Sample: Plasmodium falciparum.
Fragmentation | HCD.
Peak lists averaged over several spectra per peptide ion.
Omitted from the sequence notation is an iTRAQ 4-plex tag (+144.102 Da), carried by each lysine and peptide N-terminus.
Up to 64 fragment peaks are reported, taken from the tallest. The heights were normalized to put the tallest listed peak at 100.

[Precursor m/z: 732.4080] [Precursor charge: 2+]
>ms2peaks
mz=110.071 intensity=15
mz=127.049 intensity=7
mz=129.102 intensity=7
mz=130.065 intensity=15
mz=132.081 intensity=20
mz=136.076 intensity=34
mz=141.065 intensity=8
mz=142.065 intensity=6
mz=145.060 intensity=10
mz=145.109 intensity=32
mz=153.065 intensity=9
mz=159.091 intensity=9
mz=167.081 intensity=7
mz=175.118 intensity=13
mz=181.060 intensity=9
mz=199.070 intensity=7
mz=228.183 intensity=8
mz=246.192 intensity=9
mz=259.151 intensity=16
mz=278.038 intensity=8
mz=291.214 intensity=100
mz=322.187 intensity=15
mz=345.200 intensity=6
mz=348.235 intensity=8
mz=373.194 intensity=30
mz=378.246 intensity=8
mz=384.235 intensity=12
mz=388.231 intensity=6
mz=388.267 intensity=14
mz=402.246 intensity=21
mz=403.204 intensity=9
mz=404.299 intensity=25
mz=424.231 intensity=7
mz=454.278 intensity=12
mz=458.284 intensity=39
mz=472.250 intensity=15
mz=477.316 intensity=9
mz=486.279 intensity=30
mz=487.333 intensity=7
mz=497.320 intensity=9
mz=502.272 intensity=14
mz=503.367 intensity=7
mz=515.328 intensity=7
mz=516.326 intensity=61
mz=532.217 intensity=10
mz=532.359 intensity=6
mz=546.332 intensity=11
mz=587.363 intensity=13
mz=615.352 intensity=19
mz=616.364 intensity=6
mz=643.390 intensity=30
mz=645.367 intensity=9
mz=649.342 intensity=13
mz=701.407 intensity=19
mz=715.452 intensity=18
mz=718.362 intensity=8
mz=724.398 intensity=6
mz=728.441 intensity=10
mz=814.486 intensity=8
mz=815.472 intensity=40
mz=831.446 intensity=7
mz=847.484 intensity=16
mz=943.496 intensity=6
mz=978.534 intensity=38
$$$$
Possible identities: {"NNIYSLIVNNR": 0.99}
Formula: C61[13C]3H106N19[15N]O19
Matched peaks: 136.076: Imm-Y | 145.109: whole tag | 175.118: y1 | 259.151: b1 | 345.200: a2 | 373.194: b2 | 403.204: y3 | 458.284: a3 | 486.279: b3 | 502.272: y4 | 615.352: y5 | 616.364: y5 M+1 | 649.342: b4 | 718.362: b5-H2O | 728.441: y6 | 815.472: y7 | 831.446: b6-H2O | 978.534: y8